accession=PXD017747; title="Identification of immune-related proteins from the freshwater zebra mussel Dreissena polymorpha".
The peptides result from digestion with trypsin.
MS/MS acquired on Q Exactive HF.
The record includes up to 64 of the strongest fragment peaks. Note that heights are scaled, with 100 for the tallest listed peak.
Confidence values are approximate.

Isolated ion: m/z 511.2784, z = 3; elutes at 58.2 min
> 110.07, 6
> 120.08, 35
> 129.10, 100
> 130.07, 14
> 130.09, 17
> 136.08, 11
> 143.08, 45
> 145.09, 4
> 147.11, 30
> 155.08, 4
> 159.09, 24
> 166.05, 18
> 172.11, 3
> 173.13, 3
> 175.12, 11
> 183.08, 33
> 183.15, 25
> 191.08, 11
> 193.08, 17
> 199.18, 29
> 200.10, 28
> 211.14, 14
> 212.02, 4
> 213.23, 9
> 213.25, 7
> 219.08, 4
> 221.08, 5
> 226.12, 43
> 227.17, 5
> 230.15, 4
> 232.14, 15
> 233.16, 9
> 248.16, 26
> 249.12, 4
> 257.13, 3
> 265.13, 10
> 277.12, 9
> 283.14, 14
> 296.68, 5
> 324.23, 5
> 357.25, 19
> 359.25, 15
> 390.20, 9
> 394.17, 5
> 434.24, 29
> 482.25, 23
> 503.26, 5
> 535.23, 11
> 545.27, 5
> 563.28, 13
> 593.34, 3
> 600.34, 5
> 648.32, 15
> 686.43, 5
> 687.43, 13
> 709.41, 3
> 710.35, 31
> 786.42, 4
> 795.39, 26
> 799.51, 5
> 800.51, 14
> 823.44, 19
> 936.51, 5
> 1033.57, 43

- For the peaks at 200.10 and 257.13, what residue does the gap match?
  The distance between the peaks is 57.03, which fits the residue mass of glycine (G), 57.02.

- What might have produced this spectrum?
  1. AQGNKPILFEWTK	0.99

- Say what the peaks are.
  y1 at 147.11 | y2 at 248.16 | y3 at 434.24 | y4 at 563.28 | y5 at 710.35 | y6 at 823.44 | y7 at 936.51 | y8 at 1033.57 | b2 at 200.10 | b3 at 257.13 | b7 at 709.41 | y1-H2O at 129.10 | y1-NH3 at 130.09 | y2-H2O at 230.15 | y4-H2O at 545.27 | b2-NH3 at 183.08 | a2 at 172.11 | internal-PIL at 324.23 | internal-LFE at 390.20 | internal-PILFEW at 786.42 | imm(F) at 120.08 | imm(W) at 159.09

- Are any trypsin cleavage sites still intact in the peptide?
  No missed cleavages.

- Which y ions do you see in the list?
  y1, y2, y3, y4, y5, y6, y7 and y8.